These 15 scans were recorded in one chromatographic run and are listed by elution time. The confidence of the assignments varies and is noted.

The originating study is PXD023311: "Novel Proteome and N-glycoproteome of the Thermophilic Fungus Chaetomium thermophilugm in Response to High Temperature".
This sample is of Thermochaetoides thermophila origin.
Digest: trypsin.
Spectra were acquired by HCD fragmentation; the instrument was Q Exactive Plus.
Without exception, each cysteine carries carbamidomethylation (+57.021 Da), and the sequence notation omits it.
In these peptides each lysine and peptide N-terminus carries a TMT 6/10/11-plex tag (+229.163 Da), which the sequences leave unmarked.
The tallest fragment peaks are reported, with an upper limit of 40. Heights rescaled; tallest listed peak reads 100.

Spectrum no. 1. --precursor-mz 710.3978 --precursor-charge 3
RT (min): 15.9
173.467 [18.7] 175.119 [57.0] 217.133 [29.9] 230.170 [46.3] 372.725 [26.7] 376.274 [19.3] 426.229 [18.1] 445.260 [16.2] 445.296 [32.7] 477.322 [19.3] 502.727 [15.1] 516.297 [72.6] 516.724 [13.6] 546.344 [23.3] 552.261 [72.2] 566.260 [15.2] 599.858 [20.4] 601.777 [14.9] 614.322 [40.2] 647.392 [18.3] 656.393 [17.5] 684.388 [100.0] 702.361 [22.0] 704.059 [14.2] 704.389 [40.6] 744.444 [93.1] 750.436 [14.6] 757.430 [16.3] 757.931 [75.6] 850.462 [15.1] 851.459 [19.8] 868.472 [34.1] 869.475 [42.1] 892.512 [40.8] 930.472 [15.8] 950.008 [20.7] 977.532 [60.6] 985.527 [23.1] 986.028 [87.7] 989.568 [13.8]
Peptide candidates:
1. ANAESVENIKPQVDR picked at isotope +1 - 0.45
Peak assignments: 175.119 is y1; 230.170 is intact tag; 599.858 is y8++; 614.322 is y5; 702.361 is b5; 704.059 is prec-H2O+++; 704.389 is prec-NH3+++; 757.430 is y11++; 757.931 is b10++; 930.472 is b7; 977.532 is b14++

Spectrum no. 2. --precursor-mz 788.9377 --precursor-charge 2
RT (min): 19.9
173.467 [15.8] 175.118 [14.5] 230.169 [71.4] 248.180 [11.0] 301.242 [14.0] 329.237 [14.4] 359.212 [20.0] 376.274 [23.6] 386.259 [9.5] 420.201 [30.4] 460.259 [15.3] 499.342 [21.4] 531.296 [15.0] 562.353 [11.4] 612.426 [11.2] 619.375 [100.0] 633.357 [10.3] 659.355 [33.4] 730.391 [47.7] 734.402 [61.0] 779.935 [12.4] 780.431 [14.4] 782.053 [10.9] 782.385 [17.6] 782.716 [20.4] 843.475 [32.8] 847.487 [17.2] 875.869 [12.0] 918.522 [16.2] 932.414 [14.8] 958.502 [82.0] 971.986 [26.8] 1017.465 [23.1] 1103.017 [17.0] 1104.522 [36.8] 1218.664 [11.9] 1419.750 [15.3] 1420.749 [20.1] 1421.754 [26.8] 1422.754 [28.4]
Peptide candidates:
1. ETAQAIN[Deamidated]GWK - 0.99
Modified residues: deamidation on N7
Share of listed intensity explained: 58%
Bonds covered: 9 of 9
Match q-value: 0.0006
Peak assignments: 230.169 is intact tag; 359.212 is b1; 376.274 is y1; 460.259 is b2; 531.296 is b3; 562.353 is y2; 619.375 is y3; 659.355 is b4; 730.391 is b5; 734.402 is y4; 779.935 is prec-H2O++; 780.431 is prec-NH3++; 843.475 is b6; 847.487 is y5; 918.522 is y6; 958.502 is b7; 1218.664 is y9

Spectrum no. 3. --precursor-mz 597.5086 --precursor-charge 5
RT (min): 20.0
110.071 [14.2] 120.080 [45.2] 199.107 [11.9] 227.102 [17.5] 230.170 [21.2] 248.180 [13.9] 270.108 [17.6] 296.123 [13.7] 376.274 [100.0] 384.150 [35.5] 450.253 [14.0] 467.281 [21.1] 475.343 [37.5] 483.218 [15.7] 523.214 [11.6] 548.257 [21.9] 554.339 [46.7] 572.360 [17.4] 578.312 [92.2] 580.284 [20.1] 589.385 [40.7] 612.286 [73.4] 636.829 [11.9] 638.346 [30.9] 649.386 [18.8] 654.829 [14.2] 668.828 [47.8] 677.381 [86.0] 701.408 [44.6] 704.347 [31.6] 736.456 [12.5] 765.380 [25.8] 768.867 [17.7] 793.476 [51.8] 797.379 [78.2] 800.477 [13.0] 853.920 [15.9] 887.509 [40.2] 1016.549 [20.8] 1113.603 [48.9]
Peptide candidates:
1. SVEM[Oxidation]HHEQLAEGLPGDNVGFNVK picked at isotope +2 - 0.98
Modified residues: oxidation on M4
Share of listed intensity explained: 55%
Bonds covered: 12 of 22
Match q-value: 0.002
Peak assignments: 110.071 is imm(H); 120.080 is imm(F); 230.170 is intact tag; 270.108 is internal-PGD; 376.274 is y1; 384.150 is internal-PGDN; 475.343 is y2; 483.218 is internal-PGDNV; 548.257 is b7++; 572.360 is y3-NH3; 589.385 is y3; 612.286 is b8++; 638.346 is y10++; 668.828 is b9++; 704.347 is b10++; 736.456 is y4; 768.867 is b11++; 793.476 is y5; 797.379 is b12++; 853.920 is b13++

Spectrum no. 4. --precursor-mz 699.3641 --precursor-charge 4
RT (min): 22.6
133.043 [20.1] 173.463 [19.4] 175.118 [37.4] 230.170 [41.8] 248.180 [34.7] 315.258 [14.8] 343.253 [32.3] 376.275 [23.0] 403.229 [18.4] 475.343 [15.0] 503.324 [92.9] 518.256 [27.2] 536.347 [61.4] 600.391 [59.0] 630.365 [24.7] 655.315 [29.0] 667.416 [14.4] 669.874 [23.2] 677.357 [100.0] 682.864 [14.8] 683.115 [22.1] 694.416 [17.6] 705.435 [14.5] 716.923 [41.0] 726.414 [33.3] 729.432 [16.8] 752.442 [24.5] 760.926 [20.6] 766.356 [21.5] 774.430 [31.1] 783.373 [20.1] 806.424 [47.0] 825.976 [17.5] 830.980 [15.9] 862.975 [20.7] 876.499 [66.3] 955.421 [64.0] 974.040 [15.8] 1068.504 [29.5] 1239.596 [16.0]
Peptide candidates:
1. LPTVPRPNM[Oxidation]SICILGDQHDIDR picked at isotope +2 - 0.99
Modified residues: oxidation on M9
Share of listed intensity explained: 39%
Bonds covered: 11 of 21
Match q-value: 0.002
Peak assignments: 133.043 is imm(C(cam)); 175.118 is y1; 230.170 is intact tag; 315.258 is a1; 343.253 is b1; 403.229 is y3; 518.256 is y4; 655.315 is y5; 669.874 is b10++; 682.864 is prec-CH4SO++++; 683.115 is prec-CH4SO++++ 13C; 726.414 is b11++; 783.373 is y6; 806.424 is b12++; 862.975 is b13++; 955.421 is y8; 1068.504 is y9

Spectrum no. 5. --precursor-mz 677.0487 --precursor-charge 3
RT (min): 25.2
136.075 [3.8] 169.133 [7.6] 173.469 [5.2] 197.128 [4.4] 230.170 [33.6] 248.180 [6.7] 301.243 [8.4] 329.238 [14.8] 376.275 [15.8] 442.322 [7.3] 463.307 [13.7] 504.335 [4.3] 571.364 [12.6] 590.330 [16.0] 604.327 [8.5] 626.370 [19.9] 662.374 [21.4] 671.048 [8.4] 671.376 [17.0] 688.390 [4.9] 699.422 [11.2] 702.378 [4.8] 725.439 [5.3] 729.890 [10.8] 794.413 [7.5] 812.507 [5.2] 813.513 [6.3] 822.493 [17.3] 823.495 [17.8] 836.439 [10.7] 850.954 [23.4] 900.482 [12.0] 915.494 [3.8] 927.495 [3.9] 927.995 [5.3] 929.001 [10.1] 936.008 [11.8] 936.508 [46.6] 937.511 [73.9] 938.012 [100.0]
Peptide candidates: unidentified

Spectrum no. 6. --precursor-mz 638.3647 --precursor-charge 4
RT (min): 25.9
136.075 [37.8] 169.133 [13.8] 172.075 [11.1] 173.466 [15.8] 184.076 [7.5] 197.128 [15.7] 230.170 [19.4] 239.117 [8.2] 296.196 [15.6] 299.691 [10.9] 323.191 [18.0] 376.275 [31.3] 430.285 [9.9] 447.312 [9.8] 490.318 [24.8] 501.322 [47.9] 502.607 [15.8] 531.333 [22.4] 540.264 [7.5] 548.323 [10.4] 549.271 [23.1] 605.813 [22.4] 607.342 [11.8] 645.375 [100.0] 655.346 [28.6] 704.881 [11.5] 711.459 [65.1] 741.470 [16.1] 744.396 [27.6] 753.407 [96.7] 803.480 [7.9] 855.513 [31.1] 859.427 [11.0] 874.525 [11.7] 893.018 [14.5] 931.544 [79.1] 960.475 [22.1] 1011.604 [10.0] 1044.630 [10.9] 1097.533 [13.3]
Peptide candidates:
1. SIAPLYGIPVVLHTDHCAK picked at isotope +1 - 0.99
Modified residues: only the fixed ones
Share of listed intensity explained: 68%
Bonds covered: 16 of 18
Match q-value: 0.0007
Peak assignments: 136.075 is imm(Y); 169.133 is internal-PV-CO; 197.128 is internal-PV; 230.170 is intact tag; 296.196 is internal-PVV; 376.275 is y1; 430.285 is b2; 447.312 is y2; 501.322 is b3; 502.607 is y11+++; 540.264 is y7-H2O++; 549.271 is y7++; 605.813 is y8++; 607.342 is y3; 655.346 is y9++; 704.881 is y10++; 711.459 is b5; 744.396 is y4; 753.407 is y11++; 859.427 is y5; 874.525 is b6; 931.544 is b7; 960.475 is y6; 1044.630 is b8; 1097.533 is y7

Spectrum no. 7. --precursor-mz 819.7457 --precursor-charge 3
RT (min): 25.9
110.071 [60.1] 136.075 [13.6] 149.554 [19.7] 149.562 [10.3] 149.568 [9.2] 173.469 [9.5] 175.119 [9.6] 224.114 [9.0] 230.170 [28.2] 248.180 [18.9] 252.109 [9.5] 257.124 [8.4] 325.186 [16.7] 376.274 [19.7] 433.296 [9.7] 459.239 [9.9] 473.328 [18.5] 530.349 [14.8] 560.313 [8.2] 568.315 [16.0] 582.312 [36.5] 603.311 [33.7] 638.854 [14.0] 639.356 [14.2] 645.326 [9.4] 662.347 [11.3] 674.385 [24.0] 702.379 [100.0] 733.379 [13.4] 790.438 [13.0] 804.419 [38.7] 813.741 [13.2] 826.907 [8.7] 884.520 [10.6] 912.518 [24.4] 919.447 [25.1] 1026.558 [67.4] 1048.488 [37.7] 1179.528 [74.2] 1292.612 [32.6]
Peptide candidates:
1. GVGCVPINHLMEDAATAEVSR picked at isotope +2 - 0.99
Modified residues: only the fixed ones
Share of listed intensity explained: 75%
Bonds covered: 12 of 20
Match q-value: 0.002
Peak assignments: 110.071 is imm(H); 175.119 is y1; 224.114 is internal-NH-CO; 230.170 is intact tag; 252.109 is internal-NH; 325.186 is internal-PIN; 582.312 is b9++; 603.311 is b4; 638.854 is b10++; 639.356 is b10++ 13C; 662.347 is y6; 674.385 is a5; 702.379 is b5; 733.379 is y7; 804.419 is y8; 884.520 is a7; 912.518 is b7; 919.447 is y9; 1026.558 is b8; 1048.488 is y10; 1179.528 is y11; 1292.612 is y12

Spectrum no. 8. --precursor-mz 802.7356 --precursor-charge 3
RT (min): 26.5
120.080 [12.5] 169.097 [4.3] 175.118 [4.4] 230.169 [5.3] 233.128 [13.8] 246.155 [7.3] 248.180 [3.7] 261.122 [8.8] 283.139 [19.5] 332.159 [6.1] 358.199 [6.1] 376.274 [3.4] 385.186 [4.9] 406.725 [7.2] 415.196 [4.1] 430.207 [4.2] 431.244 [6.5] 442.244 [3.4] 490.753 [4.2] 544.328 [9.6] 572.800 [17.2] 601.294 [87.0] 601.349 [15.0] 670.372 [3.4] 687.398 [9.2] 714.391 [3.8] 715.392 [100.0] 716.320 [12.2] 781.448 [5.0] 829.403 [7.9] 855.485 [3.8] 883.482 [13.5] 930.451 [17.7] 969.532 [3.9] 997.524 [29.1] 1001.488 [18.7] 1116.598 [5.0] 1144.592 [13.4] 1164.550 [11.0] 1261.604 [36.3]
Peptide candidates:
1. SNLGNPANFPYATIDPEEAR picked at isotope +1 - 0.99
Modified residues: only the fixed ones
Share of listed intensity explained: 88%
Bonds covered: 15 of 19
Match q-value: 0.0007
Peak assignments: 120.080 is imm(F); 169.097 is internal-PA; 175.118 is y1; 230.169 is intact tag; 233.128 is internal-PY-CO; 246.155 is y2; 261.122 is internal-PY; 283.139 is internal-NPA; 332.159 is internal-PYA; 430.207 is internal-PANF; 431.244 is b2; 544.328 is b3; 601.294 is y5; 601.349 is b4; 687.398 is a5; 715.392 is b5; 716.320 is y6; 829.403 is y7; 855.485 is a7; 883.482 is b7; 930.451 is y8; 969.532 is a8; 997.524 is b8; 1001.488 is y9; 1116.598 is a9; 1144.592 is b9; 1164.550 is y10; 1261.604 is y11

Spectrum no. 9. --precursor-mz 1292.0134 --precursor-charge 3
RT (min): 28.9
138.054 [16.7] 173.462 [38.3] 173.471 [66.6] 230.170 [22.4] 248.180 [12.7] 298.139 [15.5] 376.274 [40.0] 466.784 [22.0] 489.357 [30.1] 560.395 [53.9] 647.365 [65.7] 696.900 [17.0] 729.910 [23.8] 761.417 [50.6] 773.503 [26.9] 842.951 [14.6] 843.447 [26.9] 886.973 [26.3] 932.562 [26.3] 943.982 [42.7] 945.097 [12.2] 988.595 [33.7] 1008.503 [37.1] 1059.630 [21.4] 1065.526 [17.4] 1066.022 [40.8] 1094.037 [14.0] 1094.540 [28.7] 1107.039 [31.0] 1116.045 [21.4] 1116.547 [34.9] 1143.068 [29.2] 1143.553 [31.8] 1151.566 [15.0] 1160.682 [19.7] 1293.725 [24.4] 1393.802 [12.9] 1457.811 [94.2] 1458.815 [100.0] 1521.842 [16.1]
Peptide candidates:
1. MKVDFVDVEYSDENTALPAETASQNVALK picked at isotope +2 - 0.99
Modified residues: only the fixed ones
Share of listed intensity explained: 75%
Bonds covered: 18 of 28
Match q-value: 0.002
Peak assignments: 230.170 is intact tag; 298.139 is internal-PAE; 376.274 is y1; 466.784 is b4++; 489.357 is y2; 560.395 is y3; 647.365 is b7++; 696.900 is b8++; 761.417 is b9++; 773.503 is y5; 842.951 is b10++; 843.447 is b10++ 13C; 932.562 is b4; 943.982 is b12++; 988.595 is y7; 1008.503 is b13++; 1059.630 is y8; 1065.526 is b14++; 1066.022 is b14++ 13C; 1107.039 is b15-H2O++; 1116.045 is b15++; 1116.547 is b15++ 13C; 1151.566 is b16++; 1160.682 is y9; 1293.725 is b7; 1457.811 is y12; 1458.815 is y12 13C; 1521.842 is b9

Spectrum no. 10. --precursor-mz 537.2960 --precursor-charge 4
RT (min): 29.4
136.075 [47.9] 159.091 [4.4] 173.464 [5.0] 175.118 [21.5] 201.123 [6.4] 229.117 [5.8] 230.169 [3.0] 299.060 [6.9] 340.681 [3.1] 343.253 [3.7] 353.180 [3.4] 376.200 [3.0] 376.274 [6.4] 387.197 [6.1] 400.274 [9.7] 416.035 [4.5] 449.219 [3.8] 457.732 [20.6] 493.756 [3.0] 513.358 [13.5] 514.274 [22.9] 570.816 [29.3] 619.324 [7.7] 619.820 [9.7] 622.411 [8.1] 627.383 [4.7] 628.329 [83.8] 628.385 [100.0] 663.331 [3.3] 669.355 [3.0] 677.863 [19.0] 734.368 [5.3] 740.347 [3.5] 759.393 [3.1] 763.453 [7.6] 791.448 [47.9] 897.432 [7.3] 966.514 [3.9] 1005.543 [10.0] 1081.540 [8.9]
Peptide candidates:
1. LGLDYVDLIYAHRPDR picked at isotope +1 - 0.99
Modified residues: only the fixed ones
Share of listed intensity explained: 89%
Bonds covered: 13 of 15
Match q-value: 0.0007
Peak assignments: 136.075 is imm(Y); 175.118 is y1; 201.123 is internal-LD-CO; 229.117 is internal-LD; 230.169 is intact tag; 340.681 is y5++; 343.253 is b1; 376.200 is y6++; 387.197 is y3; 400.274 is b2; 449.219 is y7-NH3++; 457.732 is y7++; 513.358 is b3; 514.274 is y8++; 570.816 is y9++; 619.324 is y10-H2O++; 619.820 is y10-NH3++; 628.329 is y10++; 628.385 is b4; 663.331 is y5-NH3; 669.355 is y11-NH3++; 677.863 is y11++; 734.368 is y6-NH3; 759.393 is y12++; 763.453 is a5; 791.448 is b5; 897.432 is y7-NH3; 1005.543 is b7

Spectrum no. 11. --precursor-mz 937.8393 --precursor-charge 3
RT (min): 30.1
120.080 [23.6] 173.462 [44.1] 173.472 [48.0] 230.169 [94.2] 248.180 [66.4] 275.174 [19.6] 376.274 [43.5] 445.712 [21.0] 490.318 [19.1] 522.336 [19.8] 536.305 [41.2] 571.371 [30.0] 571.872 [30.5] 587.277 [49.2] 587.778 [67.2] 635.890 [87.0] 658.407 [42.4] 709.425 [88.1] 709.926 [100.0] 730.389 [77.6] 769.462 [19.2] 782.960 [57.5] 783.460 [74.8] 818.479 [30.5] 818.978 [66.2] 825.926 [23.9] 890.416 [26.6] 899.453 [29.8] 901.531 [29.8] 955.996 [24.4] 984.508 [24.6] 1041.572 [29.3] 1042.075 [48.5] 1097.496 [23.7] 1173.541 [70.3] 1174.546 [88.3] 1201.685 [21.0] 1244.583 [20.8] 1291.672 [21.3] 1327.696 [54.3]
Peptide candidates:
1. SGKPTLVEFFAPWCGHCK picked at isotope +3 - 0.99
Modified residues: only the fixed ones
Share of listed intensity explained: 66%
Bonds covered: 9 of 17
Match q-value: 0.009
Peak assignments: 120.080 is imm(F); 230.169 is intact tag; 376.274 is y1; 445.712 is y5++; 536.305 is y2; 571.371 is b7++; 571.872 is b7++ 13C; 587.277 is y7++; 587.778 is y7++ 13C; 635.890 is b8++; 709.425 is b9++; 709.926 is b9++ 13C; 730.389 is y4; 782.960 is b10++; 783.460 is b10++ 13C; 818.479 is b11++; 818.978 is b11++ 13C; 890.416 is y5; 1173.541 is y7; 1174.546 is y7 13C; 1244.583 is y8

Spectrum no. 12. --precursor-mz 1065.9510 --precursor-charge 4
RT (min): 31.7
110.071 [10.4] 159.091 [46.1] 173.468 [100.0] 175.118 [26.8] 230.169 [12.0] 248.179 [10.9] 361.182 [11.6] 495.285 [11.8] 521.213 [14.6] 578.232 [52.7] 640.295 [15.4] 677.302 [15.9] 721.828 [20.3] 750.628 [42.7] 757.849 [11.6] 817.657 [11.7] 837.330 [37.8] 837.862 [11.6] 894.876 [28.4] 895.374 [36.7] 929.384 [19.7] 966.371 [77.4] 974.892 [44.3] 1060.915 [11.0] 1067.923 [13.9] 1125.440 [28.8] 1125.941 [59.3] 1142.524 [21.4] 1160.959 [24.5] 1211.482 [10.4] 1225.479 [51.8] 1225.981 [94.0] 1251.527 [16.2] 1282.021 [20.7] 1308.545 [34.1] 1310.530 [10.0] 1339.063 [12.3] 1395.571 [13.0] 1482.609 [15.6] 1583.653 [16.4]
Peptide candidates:
1. QHMANEMAHYACDCWDAELLTSSGWVECVGCADR picked at isotope +2 - 0.99
Modified residues: only the fixed ones
Share of listed intensity explained: 81%
Bonds covered: 23 of 33
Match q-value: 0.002
Peak assignments: 110.071 is imm(H); 159.091 is imm(W); 175.118 is y1; 230.169 is intact tag; 361.182 is y3; 495.285 is b2; 521.213 is y4; 578.232 is y5; 640.295 is b9++; 677.302 is y6; 721.828 is b10++; 750.628 is b16+++; 837.330 is y7; 894.876 is b13++; 895.374 is b13++ 13C; 966.371 is y8; 974.892 is b14++; 1067.923 is b15++; 1125.440 is b16++; 1125.941 is b16++ 13C; 1142.524 is b8; 1160.959 is b17++; 1225.479 is b18++; 1225.981 is b18++ 13C; 1251.527 is y10; 1282.021 is b19++; 1308.545 is y11; 1395.571 is y12; 1482.609 is y13; 1583.653 is y14

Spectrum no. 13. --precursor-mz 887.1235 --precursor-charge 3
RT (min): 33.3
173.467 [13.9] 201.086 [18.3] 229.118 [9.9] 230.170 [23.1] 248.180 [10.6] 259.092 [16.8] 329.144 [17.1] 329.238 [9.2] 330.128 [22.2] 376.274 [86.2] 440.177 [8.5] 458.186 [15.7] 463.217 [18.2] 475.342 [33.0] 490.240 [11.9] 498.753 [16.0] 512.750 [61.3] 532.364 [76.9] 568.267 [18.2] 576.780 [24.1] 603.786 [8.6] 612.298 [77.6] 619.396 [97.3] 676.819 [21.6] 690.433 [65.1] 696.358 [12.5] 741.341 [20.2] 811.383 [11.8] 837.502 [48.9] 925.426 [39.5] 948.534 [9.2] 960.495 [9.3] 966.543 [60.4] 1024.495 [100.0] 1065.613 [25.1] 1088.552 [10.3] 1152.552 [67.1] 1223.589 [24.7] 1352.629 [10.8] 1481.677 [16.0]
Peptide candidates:
1. VYGM[Oxidation]N[Deamidated]NVQAEELVEFASGVK - 0.95
2. VYGM[Oxidation]NN[Deamidated]VQAEELVEFASGVK - 0.05
These differ only in where the modification sits.
Modified residues: oxidation on M4 and deamidation on N5
Share of listed intensity explained: 75%
Bonds covered: 17 of 19
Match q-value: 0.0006
Peak assignments for the leading candidate: 201.086 is internal-AE; 229.118 is internal-VE; 230.170 is intact tag; 259.092 is internal-EE; 329.144 is internal-N[Deamidated]NV; 329.238 is b1; 330.128 is internal-AEE; 376.274 is y1; 458.186 is internal-QAEE; 475.342 is y2; 532.364 is y3; 619.396 is y4; 690.433 is y5; 696.358 is b4; 811.383 is b5; 837.502 is y6; 925.426 is b6; 948.534 is y7-H2O; 960.495 is b7-CH4SO; 966.543 is y7; 1024.495 is b7; 1065.613 is y8; 1088.552 is b8-CH4SO; 1152.552 is b8; 1223.589 is b9; 1352.629 is b10; 1481.677 is b11

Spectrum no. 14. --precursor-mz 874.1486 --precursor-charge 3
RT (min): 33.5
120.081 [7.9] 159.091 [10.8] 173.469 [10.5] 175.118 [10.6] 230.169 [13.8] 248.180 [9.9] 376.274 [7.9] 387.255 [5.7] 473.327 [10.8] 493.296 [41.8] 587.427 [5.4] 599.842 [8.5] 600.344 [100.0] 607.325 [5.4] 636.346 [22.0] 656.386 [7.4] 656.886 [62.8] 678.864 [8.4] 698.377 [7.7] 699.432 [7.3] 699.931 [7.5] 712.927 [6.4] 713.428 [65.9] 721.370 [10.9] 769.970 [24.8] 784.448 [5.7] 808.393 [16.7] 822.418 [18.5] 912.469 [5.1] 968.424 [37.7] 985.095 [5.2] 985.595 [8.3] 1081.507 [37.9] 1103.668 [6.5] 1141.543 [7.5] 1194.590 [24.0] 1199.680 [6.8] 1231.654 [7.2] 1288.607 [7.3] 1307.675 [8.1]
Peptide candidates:
1. KWPDVDLLIICGDFQSVR picked at isotope +1 - 0.99
Modified residues: only the fixed ones
Share of listed intensity explained: 74%
Bonds covered: 11 of 17
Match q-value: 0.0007
Peak assignments: 120.081 is imm(F); 159.091 is imm(W); 175.118 is y1; 230.169 is intact tag; 387.255 is b2++; 493.296 is b4++; 587.427 is b1; 600.344 is b6++; 636.346 is y5; 656.886 is b7++; 713.428 is b8++; 769.970 is b9++; 808.393 is y7; 968.424 is y8; 1081.507 is y9; 1194.590 is y10; 1199.680 is b6; 1307.675 is y11

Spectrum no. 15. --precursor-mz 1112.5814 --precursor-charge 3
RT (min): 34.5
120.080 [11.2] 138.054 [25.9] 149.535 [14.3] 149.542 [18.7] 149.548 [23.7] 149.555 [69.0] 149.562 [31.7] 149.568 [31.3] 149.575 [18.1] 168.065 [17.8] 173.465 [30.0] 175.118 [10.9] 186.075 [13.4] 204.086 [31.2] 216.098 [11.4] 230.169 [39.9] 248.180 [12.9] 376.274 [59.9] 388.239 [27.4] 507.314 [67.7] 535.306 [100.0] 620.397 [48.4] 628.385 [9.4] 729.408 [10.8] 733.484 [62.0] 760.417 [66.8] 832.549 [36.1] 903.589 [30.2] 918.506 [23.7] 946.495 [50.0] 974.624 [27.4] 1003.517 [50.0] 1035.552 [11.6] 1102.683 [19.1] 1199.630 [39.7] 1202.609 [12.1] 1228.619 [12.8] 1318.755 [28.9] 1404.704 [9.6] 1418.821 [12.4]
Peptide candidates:
1. SAFPQWGPTTTGGN[Deamidated]ASQVTDGAAAVLLMK - 0.60
2. SAFPQWGPTTTGGNASQVTDGAAAVLLMK picked at isotope +1 - 0.15
3. SAFPQWGPTTTGGNASQ[Deamidated]VTDGAAAVLLMK - 0.15
The extra dalton could be deamidation or an isotope peak.
Peak assignments for the leading candidate: 120.080 is imm(F); 216.098 is internal-SQ; 230.169 is intact tag; 376.274 is y1; 388.239 is b2; 507.314 is y2; 535.306 is b3; 620.397 is y3; 733.484 is y4; 760.417 is b5; 832.549 is y5; 903.589 is y6; 918.506 is a6; 946.495 is b6; 974.624 is y7; 1003.517 is b7; 1102.683 is y9; 1318.755 is y11